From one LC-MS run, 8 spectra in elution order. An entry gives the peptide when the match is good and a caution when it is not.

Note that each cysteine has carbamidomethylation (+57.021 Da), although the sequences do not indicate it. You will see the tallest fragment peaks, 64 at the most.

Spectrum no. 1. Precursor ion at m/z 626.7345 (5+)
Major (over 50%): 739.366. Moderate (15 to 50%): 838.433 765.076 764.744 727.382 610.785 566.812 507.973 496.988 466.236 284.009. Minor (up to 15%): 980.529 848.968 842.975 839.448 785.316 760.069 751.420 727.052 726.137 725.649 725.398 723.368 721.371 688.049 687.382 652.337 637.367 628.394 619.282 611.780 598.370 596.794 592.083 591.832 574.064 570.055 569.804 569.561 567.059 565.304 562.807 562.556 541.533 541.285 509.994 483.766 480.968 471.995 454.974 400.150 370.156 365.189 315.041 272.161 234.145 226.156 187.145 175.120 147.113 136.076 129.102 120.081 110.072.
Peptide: MTHLHMRPSEPKPSPKPLNLVSSVTMSK (0.90)
Precursor error: +2.0 ppm | Intensity explained: 48% | Precursor neutral mass: 3128.636 Da | Order taken from the database: M1-H3, L4-E10, P11-K12, P13-N19
Matched peaks: y1 +K 147.113, y2 +S 234.145, y3 +M 365.189, y4 +T 466.236, y5 +V 565.304, y6 +S 652.337, y7 +S 739.366, y8 +V 838.433, y16(2+) 842.975, y18(3+) +PK 637.367, b3 +MTH 370.156, b10(2+) 610.785, b12(2+) +PK 723.368, b19(3+) 727.052, b20(3+) +L 764.744, y1-H2O 129.102, immonium H 110.072, b19(3+) 13C 727.382, b20(3+) 13C 765.076

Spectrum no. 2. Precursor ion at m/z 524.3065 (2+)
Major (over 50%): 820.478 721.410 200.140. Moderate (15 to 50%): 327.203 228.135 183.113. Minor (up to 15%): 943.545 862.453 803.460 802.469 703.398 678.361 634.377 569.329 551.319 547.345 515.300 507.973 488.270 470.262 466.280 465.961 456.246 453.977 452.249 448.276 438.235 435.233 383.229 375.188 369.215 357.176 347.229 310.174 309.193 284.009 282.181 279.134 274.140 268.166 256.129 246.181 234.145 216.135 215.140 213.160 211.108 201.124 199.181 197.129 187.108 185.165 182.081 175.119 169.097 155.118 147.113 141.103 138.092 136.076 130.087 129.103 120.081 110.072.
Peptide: NLVSSVTLSK (0.99)
Precursor error: +1.2 ppm | Intensity explained: 80% | Precursor neutral mass: 1046.598 Da | Order taken from the database: N1-L2
Matched peaks: y1 +K 147.113, y2 +S 234.145, y3 +L 347.229, y4 +T 448.276, y5 +V 547.345, y6 +S 634.377, y7 +S 721.410, y8 +V 820.478, b2 +NL 228.135, b3 +V 327.203, y1-H2O 129.103, y1-NH3 130.087, y2-H2O 216.135, y7-H2O 703.398, y8-H2O 802.469, b2-NH3 211.108, b3-H2O 309.193, b3-NH3 310.174, a2 200.140, prec-H2O(2+) 515.300, internal VS-H2O 169.097, internal VT-H2O 183.113, internal LV-CO 185.165, internal VS 187.108, internal TL-H2O 197.129, internal VT 201.124, internal LV 213.160, internal TL 215.140, internal VSS-H2O 256.129, internal VSS 274.140, internal SSVT 375.188

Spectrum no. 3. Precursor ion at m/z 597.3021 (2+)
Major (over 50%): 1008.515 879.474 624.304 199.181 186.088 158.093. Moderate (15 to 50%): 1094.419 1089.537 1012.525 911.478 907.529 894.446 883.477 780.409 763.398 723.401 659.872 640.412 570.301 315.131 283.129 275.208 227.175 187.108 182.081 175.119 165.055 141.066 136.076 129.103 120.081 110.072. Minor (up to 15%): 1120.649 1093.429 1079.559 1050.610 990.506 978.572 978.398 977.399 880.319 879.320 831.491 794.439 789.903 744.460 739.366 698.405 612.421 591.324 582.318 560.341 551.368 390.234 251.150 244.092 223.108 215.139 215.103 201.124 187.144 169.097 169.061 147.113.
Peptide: NAEVRPPFTY (0.99)
Precursor error: +1.7 ppm | Intensity explained: 51% | Precursor neutral mass: 1192.590 Da | Order taken from the database: P6-F8
Matched peaks: y1 +Y 182.081, y2 +T 283.129, y5 +PPF 624.304, y6 +R 780.409, y7 +V 879.474, y8 +E 1008.515, y9 +A 1079.559, b2 +NA 186.088, b3 +E 315.131, b5 +VR 570.301, b8 +PPF 911.478, b9 +T 1012.525, y8-H2O 990.506, b2-NH3 169.061, b8-NH3 894.446, a2 158.093, a8 883.477, immonium F 120.081, immonium Y 136.076

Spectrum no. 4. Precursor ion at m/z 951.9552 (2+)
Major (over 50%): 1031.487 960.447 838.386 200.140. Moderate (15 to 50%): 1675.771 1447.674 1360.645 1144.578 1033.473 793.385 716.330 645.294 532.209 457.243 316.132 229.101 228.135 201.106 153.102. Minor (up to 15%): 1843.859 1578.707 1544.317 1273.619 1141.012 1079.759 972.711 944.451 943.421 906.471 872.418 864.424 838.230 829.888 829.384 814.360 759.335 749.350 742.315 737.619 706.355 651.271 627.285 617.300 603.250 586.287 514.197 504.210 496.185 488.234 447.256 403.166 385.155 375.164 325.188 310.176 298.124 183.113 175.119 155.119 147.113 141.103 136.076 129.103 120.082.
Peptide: NIPMSSEIAPNYEFYK (0.99)
Precursor error: +4.7 ppm | Intensity explained: 79% | Precursor neutral mass: 1901.896 Da | Order taken from the database: N1-I2, P10-N11
Matched peaks: y1 +K 147.113, y2 +Y 310.176, y3 +F 457.243, y4 +E 586.287, y5 +Y 749.350, y7 +PN 960.447, y8 +A 1031.487, y9 +I 1144.578, y10 +E 1273.619, y11 +S 1360.645, y12 +S 1447.674, y13 +M 1578.707, y14 +P 1675.771, y14(2+) 838.386, b2 +NI 228.135, b3 +P 325.188, b7 759.335, b8 +I 872.418, y1-H2O 129.103, y14-H2O(2+) 829.384, b7-NH3 742.315, a2 200.140, internal PM-CO 201.106, internal PM 229.101, internal PMS-H2O 298.124, internal PMS 316.132, internal PNY 375.164, internal PMSS 403.166, internal PNYE 504.210, internal PMSSE 532.209, internal YEFY 603.250, internal PMSSEI 645.294, immonium F 120.082, immonium Y 136.076, y14-H2O(2+) 13C 829.888

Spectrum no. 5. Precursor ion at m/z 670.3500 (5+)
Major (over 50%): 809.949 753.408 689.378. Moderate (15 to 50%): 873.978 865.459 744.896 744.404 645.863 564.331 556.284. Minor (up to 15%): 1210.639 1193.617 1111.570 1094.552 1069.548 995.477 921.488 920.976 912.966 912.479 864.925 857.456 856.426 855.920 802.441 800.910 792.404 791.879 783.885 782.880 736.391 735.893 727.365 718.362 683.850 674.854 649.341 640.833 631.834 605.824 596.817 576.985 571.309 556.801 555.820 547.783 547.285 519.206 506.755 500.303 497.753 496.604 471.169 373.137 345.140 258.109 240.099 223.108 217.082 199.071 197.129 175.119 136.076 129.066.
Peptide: [Acetyl]-QTEELNKQVVSSSEQLQSYQAEIIELRR (0.90)
Precursor error: +3.9 ppm | Intensity explained: 65% | Precursor neutral mass: 3346.714 Da | Order taken from the database: Q1-E14, A21-R27
Matched peaks: y1 +R 175.119, y8(2+) 500.303, y9(2+) +Q 564.331, y10(2+) +Y 645.863, y11(2+) +S 689.378, y12(2+) +Q 753.408, y13(2+) +L 809.949, y14(2+) +Q 873.978, y9-NH3(2+) 555.820, y12-H2O(2+) 744.404, y12-NH3(2+) 744.896, y14-NH3(2+) 865.459, b8-H2O 995.477, b9-H2O 1094.552, b9-H2O(2+) 547.783, b10-H2O 1193.617, b11-H2O(2+) 640.833, internal SE-H2O 199.071, internal SE 217.082, internal EQ-H2O 240.099, internal EQ 258.109, internal SEQ 345.140, immonium Y 136.076

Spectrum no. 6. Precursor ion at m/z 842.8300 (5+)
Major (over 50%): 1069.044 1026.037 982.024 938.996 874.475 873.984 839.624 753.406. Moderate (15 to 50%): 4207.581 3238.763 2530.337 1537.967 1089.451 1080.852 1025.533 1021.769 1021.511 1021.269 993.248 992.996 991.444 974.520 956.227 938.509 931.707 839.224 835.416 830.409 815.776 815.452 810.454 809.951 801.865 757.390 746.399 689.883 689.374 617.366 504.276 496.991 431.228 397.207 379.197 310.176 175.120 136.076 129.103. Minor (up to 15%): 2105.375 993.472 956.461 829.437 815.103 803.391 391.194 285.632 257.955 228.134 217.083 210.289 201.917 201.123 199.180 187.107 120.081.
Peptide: [Carbamyl]-VEQWFATQTEELNKQVVSSSEQLQSYQAEIIELRR (0.90)
Precursor error: +3.7 ppm | Intensity explained: 37% | Precursor neutral mass: 4209.114 Da | Order taken from the database: V1-V17, S25-R34
Matched peaks: y1 +R 175.120, y11(2+) 689.374, y12(2+) +Q 753.406, y13(2+) +L 809.951, y14(2+) +Q 873.984, y15(2+) +E 938.509, y16(2+) +S 982.024, y17(2+) +S 1025.533, y18(2+) +S 1069.044, prec-H2O(5+) 839.224, immonium F 120.081, immonium Y 136.076, y13(2+) 13C 810.454, y17(2+) 13C 1026.037

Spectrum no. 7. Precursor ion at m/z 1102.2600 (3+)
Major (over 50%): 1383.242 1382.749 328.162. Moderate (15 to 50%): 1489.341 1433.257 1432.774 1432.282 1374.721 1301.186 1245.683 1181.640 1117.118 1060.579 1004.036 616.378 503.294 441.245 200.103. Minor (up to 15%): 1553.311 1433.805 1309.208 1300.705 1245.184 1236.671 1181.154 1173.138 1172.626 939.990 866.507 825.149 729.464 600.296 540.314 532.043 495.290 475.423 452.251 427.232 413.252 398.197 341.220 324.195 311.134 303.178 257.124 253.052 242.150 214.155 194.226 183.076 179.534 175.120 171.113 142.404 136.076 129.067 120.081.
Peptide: AQQLVFQQQLLQMQQLQQQQHLLSLQR as its M+1 isotope (0.60); AQQLVFQQQ[Deamidated]LLQMQQLQQQQHLLSLQR (0.10); AQQLVFQ[Deamidated]QQLLQMQQLQQQQHLLSLQR (0.10); AQQLVFQQ[Deamidated]QLLQMQQLQQQQHLLSLQR (0.05)
Precursor neutral mass: 3303.758 Da (M+1 peak)
Matched peaks (best match): y1 +R 175.120, y2 +Q 303.178, y4 +SL 503.294, y5 +L 616.378, y6 +L 729.464, y15(2+) 939.990, y16(2+) +Q 1004.036, y17(2+) +L 1060.579, y18(2+) +L 1117.118, y19(2+) +Q 1181.154, y20(2+) +Q 1245.184, y21(2+) +Q 1309.208, y22(2+) +F 1382.749, y23(2+) +V 1432.282, b2 +AQ 200.103, b3 +Q 328.162, b4 +L 441.245, b5 +V 540.314, y19-NH3(2+) 1172.626, y20-NH3(2+) 1236.671, y21-NH3(2+) 1300.705, b2-NH3 183.076, b3-NH3 311.134, a4 413.252, internal QL-CO 214.155, internal QL 242.150, internal QQ 257.124, internal QLV 341.220, immonium F 120.081, y20(2+) 13C 1245.683, y22(2+) 13C 1383.242, y23(2+) 13C 1432.774

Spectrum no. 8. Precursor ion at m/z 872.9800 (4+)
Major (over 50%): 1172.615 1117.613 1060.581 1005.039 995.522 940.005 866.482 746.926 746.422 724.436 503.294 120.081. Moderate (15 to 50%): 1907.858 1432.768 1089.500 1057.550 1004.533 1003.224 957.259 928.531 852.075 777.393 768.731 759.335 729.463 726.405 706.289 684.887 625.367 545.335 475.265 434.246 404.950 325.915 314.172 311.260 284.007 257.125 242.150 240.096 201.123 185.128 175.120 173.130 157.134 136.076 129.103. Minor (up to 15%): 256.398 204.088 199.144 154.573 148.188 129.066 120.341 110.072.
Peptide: LAAQQLVFQQQLLQMQQLQQQQHLLSLQR as its M+1 isotope (0.45); LAAQQLVFQQQLLQ[Deamidated]MQQLQQQQHLLSLQR (0.35)
Either deamidation, or the instrument picked a heavier isotope.
Precursor neutral mass: 3487.891 Da (M+1 peak)
Matched peaks (best match): y1 +R 175.120, y4 +SLQ 503.294, y6 +LL 729.463, y12(2+) 746.422, y15(2+) +MQQ 940.005, y17(2+) +LQ 1060.581, b2 +LA 185.128, b6 625.367, b7 +V 724.436, y16-NH3(2+) 995.522, a2 157.134, internal LS-CO 173.130, internal LS 201.123, internal QL 242.150, internal QQ 257.125, immonium H 110.072, immonium F 120.081, y12(2+) 13C 746.926

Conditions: The sample under study is from Homo sapiens. Fragmentation was done with HCD.